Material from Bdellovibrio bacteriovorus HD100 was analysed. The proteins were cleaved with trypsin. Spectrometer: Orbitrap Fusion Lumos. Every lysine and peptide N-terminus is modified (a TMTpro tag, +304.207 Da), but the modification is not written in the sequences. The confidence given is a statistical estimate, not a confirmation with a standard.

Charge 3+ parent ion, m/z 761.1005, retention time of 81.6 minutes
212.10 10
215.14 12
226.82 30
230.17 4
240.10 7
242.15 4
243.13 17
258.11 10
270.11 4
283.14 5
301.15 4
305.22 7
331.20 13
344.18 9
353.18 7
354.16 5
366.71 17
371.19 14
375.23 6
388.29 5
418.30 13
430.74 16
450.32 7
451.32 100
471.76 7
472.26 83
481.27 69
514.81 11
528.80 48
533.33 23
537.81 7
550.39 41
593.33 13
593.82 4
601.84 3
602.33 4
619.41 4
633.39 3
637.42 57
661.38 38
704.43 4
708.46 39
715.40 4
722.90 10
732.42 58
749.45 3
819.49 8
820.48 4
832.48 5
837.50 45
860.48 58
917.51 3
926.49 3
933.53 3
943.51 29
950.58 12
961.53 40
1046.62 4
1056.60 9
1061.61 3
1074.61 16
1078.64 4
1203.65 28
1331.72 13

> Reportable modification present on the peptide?
Negative.

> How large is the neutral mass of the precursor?
2280.280 Da; that is (m/z − 1.00728) times 3.

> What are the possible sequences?
IDQAQTLEQIEASVK, 0.99

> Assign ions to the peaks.
ion	m/z
y1	451.32
y2	550.39
y3	637.42
y4	708.46
y5	837.50
y6	950.58
y7	1078.64
b1	418.30
b2	533.33
b3	661.38
b4	732.42
b5	860.48
b6	961.53
b7	1074.61
b8	1203.65
b9	1331.72
y3-H2O	619.41
y5-H2O	819.49
y5-NH3	820.48
y7-NH3	1061.61
b4-NH3	715.40
b6-H2O	943.51
b7-H2O	1056.60
a3	633.39
a4	704.43
a5	832.48
a6	933.53
a7	1046.62
internal-TL	215.14
internal-EQ-H2O	240.10
internal-QI	242.15
internal-LE	243.13
internal-EQ	258.11
internal-AQT-H2O	283.14
internal-AQT	301.15
internal-TLE	344.18
internal-LEQ-H2O	353.18
internal-LEQ	371.19
tag ion	305.22

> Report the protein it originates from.
tRNA pseudouridine synthase B (truB, Q6MMS4), residues 207 to 221.

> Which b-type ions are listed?
b1, b2, b3, b4, b5, b6, b7, b8 and b9.

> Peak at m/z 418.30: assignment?
What appears at m/z 418.30 is b1, namely the first residue (I), charge 1+.

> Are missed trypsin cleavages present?
No site was missed.